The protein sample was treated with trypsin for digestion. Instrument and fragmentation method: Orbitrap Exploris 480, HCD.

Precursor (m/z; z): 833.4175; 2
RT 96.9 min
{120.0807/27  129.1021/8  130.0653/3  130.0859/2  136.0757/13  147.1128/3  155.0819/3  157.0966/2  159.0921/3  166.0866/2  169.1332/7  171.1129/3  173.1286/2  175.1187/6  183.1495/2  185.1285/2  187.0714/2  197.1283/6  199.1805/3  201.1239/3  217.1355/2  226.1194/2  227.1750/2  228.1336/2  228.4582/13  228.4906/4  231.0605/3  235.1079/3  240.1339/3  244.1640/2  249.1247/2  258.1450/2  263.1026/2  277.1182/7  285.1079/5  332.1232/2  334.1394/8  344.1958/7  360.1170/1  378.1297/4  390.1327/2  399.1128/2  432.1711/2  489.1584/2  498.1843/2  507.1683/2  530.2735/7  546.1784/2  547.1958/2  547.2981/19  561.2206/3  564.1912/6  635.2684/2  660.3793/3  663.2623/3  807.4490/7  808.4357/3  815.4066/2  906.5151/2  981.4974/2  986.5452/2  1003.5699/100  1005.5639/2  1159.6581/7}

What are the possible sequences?
* DDFEGVPVFIPFQR (99%)

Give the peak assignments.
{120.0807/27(imm F)  129.1021/8(internal-GV-CO)  130.0653/3(?)  130.0859/2(?)  136.0757/13(?)  147.1128/3(?)  155.0819/3(?)  157.0966/2(internal-GV)  159.0921/3(?)  166.0866/2(?)  169.1332/7(internal-VP-CO)  171.1129/3(?)  173.1286/2(?)  175.1187/6(y(1))  183.1495/2(?)  185.1285/2(?)  187.0714/2(internal-EG)  197.1283/6(internal-VP)  199.1805/3(?)  201.1239/3(?)  217.1355/2(?)  226.1194/2(?)  227.1750/2(?)  228.1336/2(?)  228.4582/13(?)  228.4906/4(?)  231.0605/3(b(2))  235.1079/3(internal-DF-CO)  240.1339/3(?)  244.1640/2(?)  249.1247/2(internal-FE-CO)  258.1450/2(?)  263.1026/2(internal-DF)  277.1182/7(internal-FE)  285.1079/5(?)  332.1232/2(?)  334.1394/8(internal-FEG)  344.1958/7(internal-PVF)  360.1170/1(b(3)-H2O)  378.1297/4(b(3))  390.1327/2(?)  399.1128/2(?)  432.1711/2(?)  489.1584/2(b(4)-H2O)  498.1843/2(?)  507.1683/2(b(4))  530.2735/7(y(4)-NH3)  546.1784/2(b(5)-H2O)  547.1958/2(?)  547.2981/19(y(4))  561.2206/3(?)  564.1912/6(b(5))  635.2684/2(a(6))  660.3793/3(y(5))  663.2623/3(b(6))  807.4490/7(y(6))  808.4357/3(?)  815.4066/2(?)  906.5151/2(y(7))  981.4974/2(?)  986.5452/2(y(8)-NH3)  1003.5699/100(y(8))  1005.5639/2(?)  1159.6581/7(y(10))}